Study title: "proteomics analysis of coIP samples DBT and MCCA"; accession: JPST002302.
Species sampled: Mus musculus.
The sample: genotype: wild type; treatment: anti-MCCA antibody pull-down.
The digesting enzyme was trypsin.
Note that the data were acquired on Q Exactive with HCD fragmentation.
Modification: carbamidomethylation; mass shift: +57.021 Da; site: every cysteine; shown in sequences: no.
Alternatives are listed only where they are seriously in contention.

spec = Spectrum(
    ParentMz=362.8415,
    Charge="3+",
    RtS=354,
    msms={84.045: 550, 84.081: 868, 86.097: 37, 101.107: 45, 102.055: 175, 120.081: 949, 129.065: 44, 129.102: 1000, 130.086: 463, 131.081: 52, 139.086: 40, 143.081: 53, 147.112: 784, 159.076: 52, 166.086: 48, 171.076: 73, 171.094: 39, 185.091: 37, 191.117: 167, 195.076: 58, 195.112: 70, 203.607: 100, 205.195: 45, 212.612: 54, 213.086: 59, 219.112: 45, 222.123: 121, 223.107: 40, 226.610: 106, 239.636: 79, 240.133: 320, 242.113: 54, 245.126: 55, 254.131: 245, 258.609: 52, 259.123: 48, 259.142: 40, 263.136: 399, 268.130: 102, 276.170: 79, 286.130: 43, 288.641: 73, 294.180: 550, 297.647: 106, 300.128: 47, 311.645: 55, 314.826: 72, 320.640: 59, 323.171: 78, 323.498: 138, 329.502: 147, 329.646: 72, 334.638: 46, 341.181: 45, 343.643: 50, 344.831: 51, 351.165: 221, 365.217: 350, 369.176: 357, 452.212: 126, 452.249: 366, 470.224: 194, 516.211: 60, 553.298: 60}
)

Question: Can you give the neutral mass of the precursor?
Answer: Multiplying (m/z − 1.00728) by 3 gives a neutral mass of 1085.503 Da.

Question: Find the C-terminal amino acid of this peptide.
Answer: That is lysine (K).

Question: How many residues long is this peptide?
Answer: 9 amino acid residues.

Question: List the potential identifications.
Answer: EKEM(ox)TSAFK
Reliability: firm, 99%
Other candidates: none

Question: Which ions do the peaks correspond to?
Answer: 84.045 is imm(E-H2O), 84.081 is imm(K-NH3), 101.107 is imm(K), 102.055 is a_1, 120.081 is imm(F), 129.102 is y_1-H2O, 130.086 is y_1-NH3, 131.081 is internal SA-CO, 147.112 is y_1, 159.076 is internal SA, 185.091 is b_3-H2O++, 191.117 is internal AF-CO, 219.112 is internal AF, 240.133 is b_2-H2O, 258.609 is b_4-H2O++, 276.170 is y_2-H2O, 294.180 is y_2, 365.217 is y_3, 369.176 is b_3-H2O, 452.249 is y_4, 470.224 is b_4-CH4SO, 516.211 is b_4-H2O, 553.298 is y_5

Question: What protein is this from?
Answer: Methylcrotonoyl-CoA carboxylase subunit alpha, mitochondrial (Mccc1, Q99MR8), residues 515 to 523.

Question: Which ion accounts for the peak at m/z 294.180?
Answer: The peak at m/z 294.180 belongs to y_2, i.e. the last 2 residues (FK), charge 1+.

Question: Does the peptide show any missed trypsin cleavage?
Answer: 1 (after K2).

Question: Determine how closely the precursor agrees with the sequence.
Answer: The expected m/z is 362.8427, making the error -3.3 ppm.